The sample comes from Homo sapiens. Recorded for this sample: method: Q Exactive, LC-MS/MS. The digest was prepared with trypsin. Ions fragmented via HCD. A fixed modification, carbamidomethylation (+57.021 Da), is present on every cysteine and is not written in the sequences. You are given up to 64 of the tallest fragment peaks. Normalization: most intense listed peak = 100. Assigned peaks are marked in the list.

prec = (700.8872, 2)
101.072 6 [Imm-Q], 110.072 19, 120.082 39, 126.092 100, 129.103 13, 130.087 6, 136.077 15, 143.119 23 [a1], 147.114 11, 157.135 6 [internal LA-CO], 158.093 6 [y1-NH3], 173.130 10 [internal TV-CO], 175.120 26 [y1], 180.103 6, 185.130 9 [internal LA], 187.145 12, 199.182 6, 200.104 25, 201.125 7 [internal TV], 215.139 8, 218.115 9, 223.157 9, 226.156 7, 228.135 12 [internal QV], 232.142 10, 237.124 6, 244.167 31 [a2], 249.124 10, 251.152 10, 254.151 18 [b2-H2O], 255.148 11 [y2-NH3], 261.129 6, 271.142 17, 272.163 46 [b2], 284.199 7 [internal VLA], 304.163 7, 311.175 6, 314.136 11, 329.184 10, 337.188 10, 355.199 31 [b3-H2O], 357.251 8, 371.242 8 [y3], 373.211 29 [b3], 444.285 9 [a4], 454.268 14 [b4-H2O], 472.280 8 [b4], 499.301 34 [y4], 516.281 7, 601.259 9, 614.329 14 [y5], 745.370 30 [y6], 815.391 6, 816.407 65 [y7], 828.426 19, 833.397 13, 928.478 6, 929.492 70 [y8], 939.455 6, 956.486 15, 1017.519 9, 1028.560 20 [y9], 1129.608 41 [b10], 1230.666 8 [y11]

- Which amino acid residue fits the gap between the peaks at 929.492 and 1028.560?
  The gap is 99.068, which matches valine (V), residue mass 99.068.

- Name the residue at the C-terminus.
  R (arginine).

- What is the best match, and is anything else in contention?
  (ac)-KTTVLAMDQVPR, 0.95